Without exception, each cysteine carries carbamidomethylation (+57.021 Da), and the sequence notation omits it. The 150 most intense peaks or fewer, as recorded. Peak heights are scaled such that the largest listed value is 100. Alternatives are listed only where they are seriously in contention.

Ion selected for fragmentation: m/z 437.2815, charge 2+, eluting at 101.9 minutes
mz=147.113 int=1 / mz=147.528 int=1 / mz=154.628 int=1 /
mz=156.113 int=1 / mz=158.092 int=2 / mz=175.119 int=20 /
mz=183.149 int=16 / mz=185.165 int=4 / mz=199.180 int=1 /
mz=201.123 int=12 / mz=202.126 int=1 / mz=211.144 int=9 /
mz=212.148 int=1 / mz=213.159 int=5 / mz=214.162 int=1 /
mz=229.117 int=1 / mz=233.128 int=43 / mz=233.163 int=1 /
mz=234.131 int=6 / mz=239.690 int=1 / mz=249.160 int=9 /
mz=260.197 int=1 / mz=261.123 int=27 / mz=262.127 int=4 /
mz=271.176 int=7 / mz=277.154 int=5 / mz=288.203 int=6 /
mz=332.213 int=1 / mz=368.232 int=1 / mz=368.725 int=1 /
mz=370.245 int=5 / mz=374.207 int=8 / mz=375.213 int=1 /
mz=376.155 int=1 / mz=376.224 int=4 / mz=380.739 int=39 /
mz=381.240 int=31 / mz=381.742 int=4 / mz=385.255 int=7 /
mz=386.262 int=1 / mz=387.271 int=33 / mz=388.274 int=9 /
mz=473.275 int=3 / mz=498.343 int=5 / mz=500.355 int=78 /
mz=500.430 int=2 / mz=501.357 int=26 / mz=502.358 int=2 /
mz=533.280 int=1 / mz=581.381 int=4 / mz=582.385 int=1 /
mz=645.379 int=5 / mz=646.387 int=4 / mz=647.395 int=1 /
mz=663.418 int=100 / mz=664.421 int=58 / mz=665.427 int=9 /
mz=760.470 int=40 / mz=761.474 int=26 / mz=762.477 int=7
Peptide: LPYIVLR
Confidence: 99%
Elemental formula: C43H72N10O9 | Mass error: +0.1 ppm | Share of listed intensity explained: 92% | Bonds covered: 6 of 6
Assigned peaks:
663.418  y5
500.355  y4
664.421  y5 13C
233.128  int(PY-28)
760.470  y6
380.739  y6^2
387.271  y3
381.240  y6^2 13C
261.123  int(PY)
761.474  y6 13C
501.357  y4 13C
175.119  y1
183.149  a2
665.427  y5 13C2
388.274  y3 13C
211.144  b2
249.160  int(YI-28)
374.207  b3
271.176  y2-17
762.477  y6 13C2
234.131  int(PY-28) 13C
288.203  y2
277.154  int(YI)
213.159  int(IV)
370.245  y3-17
381.742  y6^2 13C2
185.165  int(IV-28)
262.127  int(PY) 13C
376.224  int(YIV)
473.275  int(PYIV)
158.092  y1-17
502.358  y4 13C2
212.148  b2 13C
375.213  b3 13C
332.213  y5^2
214.162  int(IV) 13C

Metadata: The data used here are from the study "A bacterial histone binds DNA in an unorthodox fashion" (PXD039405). The sample: organism: Bdellovibrio bacteriovorus; material: cells; extract: whole cell extract; method: Q Exactive, HCD, 120 min gradient. Digestion enzyme: trypsin. The fragmentation method was HCD.